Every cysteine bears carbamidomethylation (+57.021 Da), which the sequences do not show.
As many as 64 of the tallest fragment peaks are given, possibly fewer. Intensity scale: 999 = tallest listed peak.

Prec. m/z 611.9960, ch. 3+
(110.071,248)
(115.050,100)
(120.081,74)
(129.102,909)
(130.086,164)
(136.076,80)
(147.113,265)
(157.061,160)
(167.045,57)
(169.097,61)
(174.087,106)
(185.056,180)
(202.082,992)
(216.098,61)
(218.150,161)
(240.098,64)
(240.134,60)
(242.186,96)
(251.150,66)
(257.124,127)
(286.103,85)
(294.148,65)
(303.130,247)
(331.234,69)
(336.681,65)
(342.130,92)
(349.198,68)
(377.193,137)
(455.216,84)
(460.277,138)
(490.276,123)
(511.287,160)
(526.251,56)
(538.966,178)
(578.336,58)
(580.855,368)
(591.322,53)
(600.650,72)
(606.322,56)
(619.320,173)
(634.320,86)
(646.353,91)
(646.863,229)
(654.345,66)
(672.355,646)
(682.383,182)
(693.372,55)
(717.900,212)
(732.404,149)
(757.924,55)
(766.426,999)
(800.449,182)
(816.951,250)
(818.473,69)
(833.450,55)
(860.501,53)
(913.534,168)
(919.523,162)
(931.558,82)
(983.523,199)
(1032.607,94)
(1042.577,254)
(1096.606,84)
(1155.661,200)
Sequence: SNTPAAHLEIKPDELAK [0.99]
Mods: none | Formula: C80H132N22O27 | Monoisotopic mass: 1832.9632 Da | Error: +1.6 ppm | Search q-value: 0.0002 | From protein: SPATS2-like protein (SPATS2L, Q9NUQ6) | Residues: 199-215 | Taxon: Homo sapiens | Order not shown by the fragments: S1-N2, P12-D13
What each peak is: 766.43 y(14)²⁺; 202.08 b(2); 129.10 y(1)-H2O; 672.36 y(6); 147.11 y(1); 1042.58 y(9); 816.95 y(15)²⁺; 110.07 imm(H); 303.13 b(3); 646.86 y(11)²⁺; 717.90 y(13)²⁺; 1155.66 y(10); 800.45 y(7); 682.38 y(12)²⁺; 185.06 b(2)-NH3; 619.32 internal PAAHLE; 913.53 y(8); 130.09 y(1)-NH3; 218.15 y(2); 511.29 y(14)³⁺; 460.28 y(4); 377.19 internal PAAH; 490.28 internal PAAHL; 174.09 a(2); 242.19 internal IK; 342.13 internal PDE; 286.10 b(3)-NH3; 455.22 internal PDEL; 331.23 y(3); 654.35 y(6)-H2O; 251.15 internal HL; 336.68 y(6)²⁺; 169.10 internal PA; 216.10 internal NT; 240.13 internal PAA; 578.34 y(10)²⁺; 606.32 prec-NH3³⁺; 526.25 internal PDELA

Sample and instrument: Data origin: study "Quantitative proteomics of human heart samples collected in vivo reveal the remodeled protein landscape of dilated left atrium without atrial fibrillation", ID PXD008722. Organism: Homo sapiens. Conditions of this sample: material: right atrium biopsy; clinical group: mitral valve regurgitation; fraction: 6. Peptides were generated by digestion with trypsin. The instrument was Q Exactive, and the fragmentation method was HCD.